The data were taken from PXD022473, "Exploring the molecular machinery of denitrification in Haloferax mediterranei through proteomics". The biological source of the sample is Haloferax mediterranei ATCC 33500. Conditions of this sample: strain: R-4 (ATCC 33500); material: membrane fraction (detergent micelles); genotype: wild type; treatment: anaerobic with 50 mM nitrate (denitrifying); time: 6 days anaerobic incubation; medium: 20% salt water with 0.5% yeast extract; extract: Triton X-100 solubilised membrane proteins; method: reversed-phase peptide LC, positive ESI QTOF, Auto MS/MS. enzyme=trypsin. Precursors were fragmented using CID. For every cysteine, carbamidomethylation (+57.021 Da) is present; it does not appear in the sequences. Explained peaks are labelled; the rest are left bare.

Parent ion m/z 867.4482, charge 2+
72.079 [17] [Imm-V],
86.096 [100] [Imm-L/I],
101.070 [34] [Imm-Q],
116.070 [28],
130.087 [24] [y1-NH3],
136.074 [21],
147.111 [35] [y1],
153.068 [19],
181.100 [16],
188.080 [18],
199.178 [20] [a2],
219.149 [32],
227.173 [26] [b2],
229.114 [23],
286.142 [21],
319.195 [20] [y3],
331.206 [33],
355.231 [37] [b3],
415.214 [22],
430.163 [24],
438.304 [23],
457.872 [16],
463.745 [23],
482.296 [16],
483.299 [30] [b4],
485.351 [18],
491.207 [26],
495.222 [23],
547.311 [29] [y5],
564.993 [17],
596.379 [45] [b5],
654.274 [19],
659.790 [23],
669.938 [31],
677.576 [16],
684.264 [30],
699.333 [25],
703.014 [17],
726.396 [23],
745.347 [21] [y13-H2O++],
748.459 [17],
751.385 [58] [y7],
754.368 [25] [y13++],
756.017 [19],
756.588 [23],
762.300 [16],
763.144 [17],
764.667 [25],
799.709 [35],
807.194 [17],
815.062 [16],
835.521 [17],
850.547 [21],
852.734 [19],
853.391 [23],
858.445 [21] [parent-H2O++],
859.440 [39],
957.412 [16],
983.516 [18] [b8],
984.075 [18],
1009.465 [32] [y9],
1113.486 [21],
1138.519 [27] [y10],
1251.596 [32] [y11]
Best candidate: LLQQLEEEGFVETAK (prob. 99%)
Modified residues: none
Chemical formula: C77H124N18O27
Calculated mass: 1732.8883 Da
Share of listed intensity explained: 40%
Bond coverage: 9 of 14
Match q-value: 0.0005
Observed mass: 1732.882 Da